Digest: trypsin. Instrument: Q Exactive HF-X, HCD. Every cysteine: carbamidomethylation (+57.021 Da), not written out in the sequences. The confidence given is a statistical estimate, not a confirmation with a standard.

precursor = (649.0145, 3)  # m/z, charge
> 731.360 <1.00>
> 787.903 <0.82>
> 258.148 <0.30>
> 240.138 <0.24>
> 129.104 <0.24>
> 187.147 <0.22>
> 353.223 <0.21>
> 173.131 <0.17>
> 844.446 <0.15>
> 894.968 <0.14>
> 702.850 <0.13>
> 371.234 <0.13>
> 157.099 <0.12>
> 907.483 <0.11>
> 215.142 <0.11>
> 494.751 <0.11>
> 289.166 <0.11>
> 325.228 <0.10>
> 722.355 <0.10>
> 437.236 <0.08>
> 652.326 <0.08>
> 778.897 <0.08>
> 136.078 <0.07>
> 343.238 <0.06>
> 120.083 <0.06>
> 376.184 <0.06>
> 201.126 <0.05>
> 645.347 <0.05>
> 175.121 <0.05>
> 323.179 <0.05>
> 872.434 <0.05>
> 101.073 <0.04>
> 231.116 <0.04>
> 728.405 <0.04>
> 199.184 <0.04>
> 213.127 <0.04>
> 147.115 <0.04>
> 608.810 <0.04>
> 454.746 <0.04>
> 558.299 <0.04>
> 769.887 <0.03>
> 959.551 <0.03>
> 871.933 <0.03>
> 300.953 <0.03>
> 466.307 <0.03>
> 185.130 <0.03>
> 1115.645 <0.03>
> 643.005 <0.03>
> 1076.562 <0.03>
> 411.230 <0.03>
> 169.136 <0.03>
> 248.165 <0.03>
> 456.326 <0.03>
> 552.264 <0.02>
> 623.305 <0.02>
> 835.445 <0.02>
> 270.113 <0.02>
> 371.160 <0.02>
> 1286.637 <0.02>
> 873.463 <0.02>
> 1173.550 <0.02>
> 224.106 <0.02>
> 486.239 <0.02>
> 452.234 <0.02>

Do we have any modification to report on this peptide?
No, nothing to report.

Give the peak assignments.
mz,ion
175.121,y(1)+ +R
289.166,y(2)+ +N
645.347,y(5)+ +RAE
323.179,y(5)++
873.463,y(7)+ +ID
437.236,y(7)++
494.751,y(8)++ +D
552.264,y(9)++ +D
608.810,y(10)++ +L
652.326,y(11)++ +S
702.850,y(12)++ +T
731.360,y(13)++ +G
787.903,y(14)++ +I
844.446,y(15)++ +I
894.968,y(16)++ +T
157.099,b(2)+ +GV
258.148,b(3)+ +T
371.234,b(4)+ +I
486.239,y(8)-NH3++
722.355,y(13)-H2O++
778.897,y(14)-H2O++
835.445,y(15)-H2O++
240.138,b(3)-H2O+
353.223,b(4)-H2O+
466.307,b(5)-H2O+
129.104,a(2)+
343.238,a(4)+
643.005,prec-H2O+++
173.131,int VT-CO
187.147,int TI-CO
201.126,int VT
215.142,int TI

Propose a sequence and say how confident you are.
GVTIIGTSLDDIDRAENR [near certain]

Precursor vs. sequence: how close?
The error is +15.6 ppm relative to the theoretical m/z of 649.0044.

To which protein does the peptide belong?
Carbamoyl phosphate synthase large chain (pyrAB, A0A2X0QH14, Brochothrix thermosphacta), residues 650 to 667; number of other genes with the same peptide: 1.

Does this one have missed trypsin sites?
Count: 1. Location: after R14.